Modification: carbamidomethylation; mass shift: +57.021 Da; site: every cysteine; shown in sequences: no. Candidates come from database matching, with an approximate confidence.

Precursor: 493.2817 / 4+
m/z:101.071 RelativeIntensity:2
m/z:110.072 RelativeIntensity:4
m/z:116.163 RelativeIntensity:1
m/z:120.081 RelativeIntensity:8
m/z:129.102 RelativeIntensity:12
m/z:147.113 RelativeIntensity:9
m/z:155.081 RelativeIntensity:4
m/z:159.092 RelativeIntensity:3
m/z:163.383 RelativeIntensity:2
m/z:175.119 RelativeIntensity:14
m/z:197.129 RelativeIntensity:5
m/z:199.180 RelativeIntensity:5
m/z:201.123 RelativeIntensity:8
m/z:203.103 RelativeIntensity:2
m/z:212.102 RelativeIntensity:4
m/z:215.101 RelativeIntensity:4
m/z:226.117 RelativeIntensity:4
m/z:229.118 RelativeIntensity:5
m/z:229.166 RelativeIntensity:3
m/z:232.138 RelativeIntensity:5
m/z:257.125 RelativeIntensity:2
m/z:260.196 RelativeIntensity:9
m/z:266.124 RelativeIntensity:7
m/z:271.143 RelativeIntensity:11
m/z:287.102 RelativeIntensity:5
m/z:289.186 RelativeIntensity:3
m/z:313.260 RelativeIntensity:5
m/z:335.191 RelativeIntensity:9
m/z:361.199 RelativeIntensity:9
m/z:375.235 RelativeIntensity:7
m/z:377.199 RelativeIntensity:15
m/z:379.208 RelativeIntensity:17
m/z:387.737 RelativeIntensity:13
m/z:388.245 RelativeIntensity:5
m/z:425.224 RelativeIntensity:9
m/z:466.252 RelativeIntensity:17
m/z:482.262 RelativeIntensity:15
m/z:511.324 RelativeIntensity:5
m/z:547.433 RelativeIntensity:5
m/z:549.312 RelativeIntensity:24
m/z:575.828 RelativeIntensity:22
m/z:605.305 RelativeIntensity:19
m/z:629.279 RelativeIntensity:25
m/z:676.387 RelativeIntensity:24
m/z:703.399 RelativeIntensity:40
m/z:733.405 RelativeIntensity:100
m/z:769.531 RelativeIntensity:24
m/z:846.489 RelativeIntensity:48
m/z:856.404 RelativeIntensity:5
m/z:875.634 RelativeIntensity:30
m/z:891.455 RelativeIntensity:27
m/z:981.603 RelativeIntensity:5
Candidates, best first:
1. HQLIGATVGSDNKLYIIK	probable
Chemical formula: C89H148N24O26
Theoretical neutral mass: 1969.0997 Da
Precursor mass error: -1.0 ppm
Intensity explained: 17%
Bond coverage: 7 of 17
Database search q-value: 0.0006
Protein match: Oxygen-evolving enhancer protein 2, chloroplastic (PSBP, P11471)
Measured neutral mass: 1969.098 Da
Matched peaks: 147.113 y1, 260.196 y2, 575.828 y10++, 266.124 b2, 379.208 b3, 549.312 b5, 361.199 b7++, 129.102 y1-H2O, 101.071 Q immonium, 110.072 H immonium

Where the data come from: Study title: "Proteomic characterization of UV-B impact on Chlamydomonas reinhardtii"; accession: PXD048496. Organism of origin: Chlamydomonas reinhardtii. Experimental condition: material: cells, membrane-enriched pellet; treatment: control (UV-B blocked); time: 16 h; medium: High Salt Medium. For digestion, trypsin was used. The instrument used was Q Exactive HF.